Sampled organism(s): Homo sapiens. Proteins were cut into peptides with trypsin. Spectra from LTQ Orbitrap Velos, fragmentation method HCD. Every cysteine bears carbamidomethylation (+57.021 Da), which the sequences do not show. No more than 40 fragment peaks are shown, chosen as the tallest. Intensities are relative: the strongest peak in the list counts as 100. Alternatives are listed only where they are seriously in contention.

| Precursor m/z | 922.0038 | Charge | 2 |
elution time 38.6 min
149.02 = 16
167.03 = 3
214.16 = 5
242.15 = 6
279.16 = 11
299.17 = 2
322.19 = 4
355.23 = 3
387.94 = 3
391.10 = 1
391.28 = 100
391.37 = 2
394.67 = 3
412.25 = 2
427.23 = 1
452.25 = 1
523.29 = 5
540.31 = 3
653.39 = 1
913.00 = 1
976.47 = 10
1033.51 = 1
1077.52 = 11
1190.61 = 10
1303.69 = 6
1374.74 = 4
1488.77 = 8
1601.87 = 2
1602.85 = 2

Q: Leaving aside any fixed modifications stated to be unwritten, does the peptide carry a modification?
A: Nope.

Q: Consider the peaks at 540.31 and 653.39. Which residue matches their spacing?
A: Observed 113.08, residue mass 113.08, matched to leucine or isoleucine (L/I).

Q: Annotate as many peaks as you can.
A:
mz,ion
322.19,y2 +FR
976.47,y8
1077.52,y9 +T
1190.61,y10 +I
1303.69,y11 +L
1374.74,y12 +A
1488.77,y13 +N
1601.87,y14 +I
242.15,b2 +QL
355.23,b3 +I
540.31,b5 +NA
653.39,b6 +L
452.25,b4-NH3
523.29,b5-NH3
214.16,a2
913.00,parent-H2O 2+
299.17,INA internal
412.25,LINA internal

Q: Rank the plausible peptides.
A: {"QLINALITPAEELDFR": 0.99}

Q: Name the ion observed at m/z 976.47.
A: Identity of m/z 976.47: y8 - the last 8 residues (PAEELDFR), charge 1+.

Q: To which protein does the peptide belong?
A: Protein diaphanous homolog 1 (DIAPH1, O60610), residues 316 to 331.

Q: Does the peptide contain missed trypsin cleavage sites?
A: Missed cleavages: none.